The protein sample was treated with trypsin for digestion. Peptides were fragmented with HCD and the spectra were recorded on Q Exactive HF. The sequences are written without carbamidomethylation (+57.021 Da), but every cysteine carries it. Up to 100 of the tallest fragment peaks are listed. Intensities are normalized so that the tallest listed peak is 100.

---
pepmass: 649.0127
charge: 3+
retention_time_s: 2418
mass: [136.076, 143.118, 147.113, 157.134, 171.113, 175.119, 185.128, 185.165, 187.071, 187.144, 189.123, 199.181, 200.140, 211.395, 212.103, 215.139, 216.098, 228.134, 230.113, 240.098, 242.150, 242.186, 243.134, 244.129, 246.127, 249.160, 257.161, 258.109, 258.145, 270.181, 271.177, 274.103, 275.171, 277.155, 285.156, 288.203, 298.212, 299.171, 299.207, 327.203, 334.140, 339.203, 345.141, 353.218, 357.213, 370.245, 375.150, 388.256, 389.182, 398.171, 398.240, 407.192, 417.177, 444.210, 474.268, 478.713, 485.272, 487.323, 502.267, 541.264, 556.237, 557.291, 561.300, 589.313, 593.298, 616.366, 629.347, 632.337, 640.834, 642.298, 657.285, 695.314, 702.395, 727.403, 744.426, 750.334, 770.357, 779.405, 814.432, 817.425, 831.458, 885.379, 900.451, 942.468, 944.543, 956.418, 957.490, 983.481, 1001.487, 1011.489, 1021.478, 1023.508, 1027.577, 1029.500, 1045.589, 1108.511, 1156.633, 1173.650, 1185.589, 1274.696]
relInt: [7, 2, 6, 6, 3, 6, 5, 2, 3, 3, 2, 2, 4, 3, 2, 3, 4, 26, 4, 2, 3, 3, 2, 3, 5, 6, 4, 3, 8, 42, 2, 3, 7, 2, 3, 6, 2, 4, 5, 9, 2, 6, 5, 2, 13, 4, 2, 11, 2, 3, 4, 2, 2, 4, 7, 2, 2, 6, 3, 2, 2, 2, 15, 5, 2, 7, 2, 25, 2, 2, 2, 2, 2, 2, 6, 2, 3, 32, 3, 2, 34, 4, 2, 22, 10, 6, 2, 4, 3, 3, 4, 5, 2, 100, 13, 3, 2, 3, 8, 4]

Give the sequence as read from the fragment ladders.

With a charge of 3+, the precursor at m/z 649.0127 amounts to 1944.016 Da as a neutral molecule.

y series, read from the C-terminus, beginning at water plus a proton (19.018):
y1 147.113: +128.095 = K
y2 275.171: +128.058 = Q
y3 388.256: +113.085 = L/I
y4 487.323: +99.067 = V
y5 616.366: +129.043 = E
y6 744.426: +128.060 = Q
y7 831.458: +87.032 = S
y8 944.543: +113.085 = L/I
y9 1045.589: +101.046 = T
y10 1173.650: +128.061 = Q
y11 1274.696: +101.046 = T
From: last y ion; to: whole peptide (MH+); difference: 670.33 = residues not identified by this step

Beginning at a proton (1.007), read the b ions from the N-terminus:
b ion 228.134: +227.127 = a gap that could be A + R, or L/I + N, or Q + V
b ion 327.203: +99.069 = V
b ion 398.240: +71.037 = A
b ion 485.272: +87.032 = S
b ion 1001.487: +516.215 = residues not identified by this step

The complement of y 1274.696 lies 186.06 from b 485.272: a gap that could be W, or A + D, or E + G

Combined: (227.127 Da)VAS(186.06 Da)TQTLSQEVLQK. These steps give only the mass of each gap. L is written for L/I.

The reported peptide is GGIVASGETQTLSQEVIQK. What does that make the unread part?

The gap of 227.127 is GGI, calculated 227.127.
The gap of 186.06 is GE, calculated 186.064.
The whole peptide comes to 1944.016 Da, against 1944.016 measured.

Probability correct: 99%
Peak labels: y1+ at 147.113, a3+ at 200.140, int(ASG) at 216.098, b3+ at 228.134, y2-H2O+ at 257.161, y2-NH3+ at 258.145, int(GIV) at 270.181, int(SGE) at 274.103, y2+ at 275.171, a4+ at 299.207, b4+ at 327.203, int(SQE) at 345.141, y3-H2O+ at 370.245, int(SGET) at 375.150, y3+ at 388.256, b5+ at 398.240, int(SQEV) at 444.210, b6+ at 485.272, y4+ at 487.323, y5+ at 616.366, y6-NH3+ at 727.403, y6+ at 744.426, y7-NH3+ at 814.432, y7+ at 831.458, y8+ at 944.543, b11-H2O+ at 983.481, b11+ at 1001.487, y9-H2O+ at 1027.577, y9+ at 1045.589, y10+ at 1173.650, y11+ at 1274.696